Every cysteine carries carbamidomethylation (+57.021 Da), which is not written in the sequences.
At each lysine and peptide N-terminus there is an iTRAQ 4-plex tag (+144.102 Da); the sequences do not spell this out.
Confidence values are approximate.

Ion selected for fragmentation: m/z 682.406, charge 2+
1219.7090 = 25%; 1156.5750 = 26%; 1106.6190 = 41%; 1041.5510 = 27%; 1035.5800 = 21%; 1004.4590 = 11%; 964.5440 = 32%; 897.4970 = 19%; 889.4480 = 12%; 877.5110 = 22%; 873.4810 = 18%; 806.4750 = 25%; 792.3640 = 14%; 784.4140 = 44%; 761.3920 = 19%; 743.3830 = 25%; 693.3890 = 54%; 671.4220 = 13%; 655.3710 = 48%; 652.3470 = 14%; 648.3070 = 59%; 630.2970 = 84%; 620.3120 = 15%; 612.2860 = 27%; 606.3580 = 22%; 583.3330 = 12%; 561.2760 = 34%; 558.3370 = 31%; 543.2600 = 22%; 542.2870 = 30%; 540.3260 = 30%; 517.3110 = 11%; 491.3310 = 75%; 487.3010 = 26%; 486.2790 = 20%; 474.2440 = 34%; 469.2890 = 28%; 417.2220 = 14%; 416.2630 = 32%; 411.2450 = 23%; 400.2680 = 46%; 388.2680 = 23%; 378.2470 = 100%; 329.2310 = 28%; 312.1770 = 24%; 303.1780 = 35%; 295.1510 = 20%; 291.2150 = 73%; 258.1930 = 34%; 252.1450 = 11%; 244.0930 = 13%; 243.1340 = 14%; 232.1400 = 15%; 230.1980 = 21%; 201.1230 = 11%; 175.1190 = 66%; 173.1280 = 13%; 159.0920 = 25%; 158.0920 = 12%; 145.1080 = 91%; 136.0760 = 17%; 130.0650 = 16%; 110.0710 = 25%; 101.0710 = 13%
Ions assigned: [(291.22, "y1 +K"), (378.25, "y2 +S"), (491.33, "y3 +I"), (606.36, "y4 +D"), (693.39, "y5 +S"), (806.48, "y6 +L"), (877.51, "y7 +A"), (964.54, "y8 +S"), (1035.58, "y9 +A"), (1106.62, "y10 +A"), (258.19, "b1 +I"), (329.23, "b2 +A"), (400.27, "b3 +A"), (487.30, "b4 +S"), (558.34, "b5 +A"), (671.42, "b6 +L"), (873.48, "b8 +SD"), (469.29, "b4-18"), (540.33, "b5-18"), (230.20, "a1"), (145.11, "intact tag")]
Candidate: IAASALSDISK (prob. 99%)
Modifications: only the fixed ones; Molecular formula: C54[13C]6H106N14[15N]2O19; Calculated mass: 1362.7962 Da; Explained intensity: 44%; Bonds covered: 10 of 10; From protein: Sperm-associated antigen 6 (Spag6, Q9JLI7); Protein positions: 186-196; Order not fixed by the main ion series: none

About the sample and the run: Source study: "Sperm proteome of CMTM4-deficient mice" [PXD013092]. The sample was sourced from Mus musculus. Experimental condition: material: sperm; itraq mix: Cmtm4 knockout and wild type. Protein digestion was performed with trypsin. What were the spectra measured on? Q Exactive.